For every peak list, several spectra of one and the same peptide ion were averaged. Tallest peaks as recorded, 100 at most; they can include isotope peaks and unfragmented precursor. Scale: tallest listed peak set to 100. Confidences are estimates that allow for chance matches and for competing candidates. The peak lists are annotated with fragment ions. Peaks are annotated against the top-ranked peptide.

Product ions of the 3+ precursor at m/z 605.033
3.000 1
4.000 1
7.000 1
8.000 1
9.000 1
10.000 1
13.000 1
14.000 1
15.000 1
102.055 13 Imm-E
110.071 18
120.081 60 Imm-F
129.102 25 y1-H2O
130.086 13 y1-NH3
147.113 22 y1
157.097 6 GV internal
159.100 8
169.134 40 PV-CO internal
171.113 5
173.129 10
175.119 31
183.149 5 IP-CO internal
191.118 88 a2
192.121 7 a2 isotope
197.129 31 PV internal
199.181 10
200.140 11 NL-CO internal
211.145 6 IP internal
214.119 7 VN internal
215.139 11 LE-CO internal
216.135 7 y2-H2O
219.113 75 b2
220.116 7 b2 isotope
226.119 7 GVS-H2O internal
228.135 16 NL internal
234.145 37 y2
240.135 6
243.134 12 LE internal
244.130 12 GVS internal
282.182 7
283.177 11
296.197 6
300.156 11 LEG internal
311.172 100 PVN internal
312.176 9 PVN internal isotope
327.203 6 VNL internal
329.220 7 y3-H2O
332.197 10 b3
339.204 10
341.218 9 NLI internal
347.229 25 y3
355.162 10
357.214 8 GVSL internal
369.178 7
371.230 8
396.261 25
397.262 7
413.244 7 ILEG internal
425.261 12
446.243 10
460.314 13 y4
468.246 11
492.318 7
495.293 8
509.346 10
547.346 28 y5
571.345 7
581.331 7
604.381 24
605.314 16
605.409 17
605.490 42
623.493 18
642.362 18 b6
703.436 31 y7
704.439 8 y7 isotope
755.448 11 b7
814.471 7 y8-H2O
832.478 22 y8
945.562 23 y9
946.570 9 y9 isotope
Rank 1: AFIPVNLILEGVSLLSK, probability 99%
PTMs: none
Molecular formula: C86H145N19O23
Matched intensity: 71%
Backbone bonds with an ion: 12 of 16
Protein: ATP synthase subunit a (atpB, P0AB98)
Residues: 187-203

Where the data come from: Sample organism: Escherichia coli. Fragmentation by HCD.